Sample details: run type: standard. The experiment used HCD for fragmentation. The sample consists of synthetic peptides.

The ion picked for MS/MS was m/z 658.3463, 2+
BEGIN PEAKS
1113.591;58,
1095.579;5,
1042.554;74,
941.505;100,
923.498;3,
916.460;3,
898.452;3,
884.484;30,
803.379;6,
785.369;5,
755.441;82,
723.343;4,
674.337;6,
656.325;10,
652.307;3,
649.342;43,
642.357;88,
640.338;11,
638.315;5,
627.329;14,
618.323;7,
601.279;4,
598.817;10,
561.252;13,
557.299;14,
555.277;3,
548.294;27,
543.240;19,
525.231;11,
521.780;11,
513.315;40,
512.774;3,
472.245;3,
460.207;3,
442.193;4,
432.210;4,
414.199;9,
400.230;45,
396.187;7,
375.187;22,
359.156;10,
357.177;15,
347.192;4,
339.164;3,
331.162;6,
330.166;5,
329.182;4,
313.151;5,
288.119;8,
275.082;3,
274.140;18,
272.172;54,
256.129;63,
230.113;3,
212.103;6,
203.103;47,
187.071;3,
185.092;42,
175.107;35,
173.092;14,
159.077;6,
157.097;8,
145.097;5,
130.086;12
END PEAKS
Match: TTATGEIEIQPR 0.99
Calculated monoisotopic mass: 1314.6779 Da
Precursor error: +0.1 ppm
Explained intensity: 90%
Bond coverage: 9 of 11
Neutral mass: 1314.678 Da
Order not shown by the fragments: P11-R12
Fragment annotation:
- y8+, 941.505
- y5+, 642.357
- y6+, 755.441
- y9+, 1042.554
- b3-H2O+, 256.129
- y10+, 1113.591
- y2+, 272.172
- b2+, 203.103
- y3+, 400.230
- prec-H2O++, 649.342
- b2-H2O+, 185.092
- y4+, 513.315
- a2+, 175.107
- y7+, 884.484
- y10-H2O++, 548.294
- b4+, 375.187
- b6-H2O+, 543.240
- b3+, 274.140
- b4-H2O+, 357.177
- internal TA, 173.092
- y10++, 557.299
- b6+, 561.252
- y9++, 521.780
- y11-H2O++, 598.817
- b7-H2O+, 656.325
- internal ATGE, 359.156
- b5-H2O+, 414.199
- internal TGE, 288.119
- internal ATG-H2O, 212.103
- b8+, 803.379
- internal TATG, 331.162
- b7+, 674.337
- internal TG, 159.077
- internal TA-CO, 145.097
- b8-H2O+, 785.369
- y10-H2O+, 1095.579
- a4+, 347.192
- b5+, 432.210
- y9-H2O++, 512.774
- b9+, 916.460
- b9-H2O+, 898.452
- y8-H2O+, 923.498
- internal GE, 187.071
- internal ATG, 230.113